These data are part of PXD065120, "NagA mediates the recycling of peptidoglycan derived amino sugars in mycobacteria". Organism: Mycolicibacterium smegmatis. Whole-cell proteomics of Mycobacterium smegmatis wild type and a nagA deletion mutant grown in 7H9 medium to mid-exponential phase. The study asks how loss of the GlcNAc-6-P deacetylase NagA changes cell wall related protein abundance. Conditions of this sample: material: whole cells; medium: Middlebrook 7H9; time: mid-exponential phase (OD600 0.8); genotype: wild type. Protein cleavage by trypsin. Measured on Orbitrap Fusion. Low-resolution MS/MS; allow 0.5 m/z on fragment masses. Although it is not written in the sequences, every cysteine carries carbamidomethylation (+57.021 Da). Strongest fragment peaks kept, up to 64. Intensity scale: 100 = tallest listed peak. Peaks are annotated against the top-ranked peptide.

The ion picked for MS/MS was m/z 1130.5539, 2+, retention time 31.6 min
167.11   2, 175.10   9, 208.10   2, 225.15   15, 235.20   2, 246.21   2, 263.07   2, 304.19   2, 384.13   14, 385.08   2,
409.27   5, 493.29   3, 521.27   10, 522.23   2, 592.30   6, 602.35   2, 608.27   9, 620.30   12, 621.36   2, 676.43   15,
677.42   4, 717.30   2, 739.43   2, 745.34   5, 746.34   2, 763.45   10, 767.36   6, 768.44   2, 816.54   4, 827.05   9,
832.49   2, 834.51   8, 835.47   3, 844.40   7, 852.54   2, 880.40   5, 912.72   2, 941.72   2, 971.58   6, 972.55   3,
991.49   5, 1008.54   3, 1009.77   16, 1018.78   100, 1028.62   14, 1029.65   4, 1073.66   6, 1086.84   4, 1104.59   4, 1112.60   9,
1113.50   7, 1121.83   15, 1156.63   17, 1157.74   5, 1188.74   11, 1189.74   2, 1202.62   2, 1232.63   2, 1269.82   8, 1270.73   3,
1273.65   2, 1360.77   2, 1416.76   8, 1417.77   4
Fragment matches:
y_1	175.10
b_2-NH3	208.10
b_2	225.15
y_2	246.21
b_3-H2O	304.19
y_3	409.27
b_6	493.29
b_7	608.27
y_6	676.43
y_6 iso1	677.42
a_8	717.30
b_8	745.34
y_7	763.45
y_15++	827.05
y_8	834.51
y_8 iso1	835.47
b_9	844.40
y_18++	941.72
y_9	971.58
y_9 iso1	972.55
b_10	991.49
y_20-H2O++	1009.77
y_20++	1018.78
y_10	1028.62
y_10 iso1	1029.65
b_11	1104.59
parent-H2O++	1121.83
y_11	1156.63
y_11 iso1	1157.74
b_12	1232.63
y_12	1269.82
y_12 iso1	1270.73
y_13	1416.76
y_13 iso1	1417.77
Matches:
#1 SHPGGGDHVFIQGHASPGIYAR 99%
Molecular formula: C100H146N32O29
Mass error: -0.0 ppm
Explained intensity: 72%
Bond coverage: 16 of 21
Protein match: Pyruvate dehydrogenase E1 component (aceE, A0R0B0)
Residues: 157-178
Protein's organism: Mycolicibacterium smegmatis
Measured neutral mass: 2259.093 Da
Order not fixed by the main ion series: S1-H2, P3-G4, P17-I19